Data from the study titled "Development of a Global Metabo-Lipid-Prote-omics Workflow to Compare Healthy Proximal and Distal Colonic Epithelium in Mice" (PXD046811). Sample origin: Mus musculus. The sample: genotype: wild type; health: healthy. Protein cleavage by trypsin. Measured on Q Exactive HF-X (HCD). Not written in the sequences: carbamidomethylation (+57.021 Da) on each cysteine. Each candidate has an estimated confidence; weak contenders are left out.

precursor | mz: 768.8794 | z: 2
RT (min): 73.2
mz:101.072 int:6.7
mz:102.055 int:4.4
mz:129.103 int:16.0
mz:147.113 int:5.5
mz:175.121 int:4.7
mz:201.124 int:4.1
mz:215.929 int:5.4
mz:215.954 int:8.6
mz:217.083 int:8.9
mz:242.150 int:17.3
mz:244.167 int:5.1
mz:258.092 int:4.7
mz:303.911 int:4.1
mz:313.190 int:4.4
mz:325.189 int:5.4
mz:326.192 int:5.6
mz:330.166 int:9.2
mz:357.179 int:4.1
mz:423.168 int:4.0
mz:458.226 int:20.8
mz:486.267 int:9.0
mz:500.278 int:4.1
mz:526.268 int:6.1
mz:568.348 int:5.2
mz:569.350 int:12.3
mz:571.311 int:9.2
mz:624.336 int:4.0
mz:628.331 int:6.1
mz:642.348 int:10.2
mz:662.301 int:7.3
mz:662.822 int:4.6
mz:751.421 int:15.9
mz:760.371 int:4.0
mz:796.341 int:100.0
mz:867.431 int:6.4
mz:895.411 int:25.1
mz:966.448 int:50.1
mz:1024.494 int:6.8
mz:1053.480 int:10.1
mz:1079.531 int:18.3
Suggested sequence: TDIQIAVPSGCYGR - 99%
Mods: only the fixed ones | Molecular formula: C65H105N19O22S | Error: +2.6 ppm | Explained intensity: 64% | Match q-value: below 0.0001 | Source protein: Deoxyuridine 5'-triphosphate nucleotidohydrolase (Dut, Q9CQ43) | Protein positions: 66-79 | Taxon: Mus musculus
Matched peaks: 175.121 y_1, 796.341 y_7, 895.411 y_8, 966.448 y_9, 1079.531 y_10, 217.083 b_2, 330.166 b_3, 458.226 b_4, 571.311 b_5, 642.348 b_6, 624.336 b_6-H2O, 760.371 parent-NH3²⁺, 242.150 internal IQ, 313.190 internal QIA, 357.179 internal DIQ, 101.072 imm. Q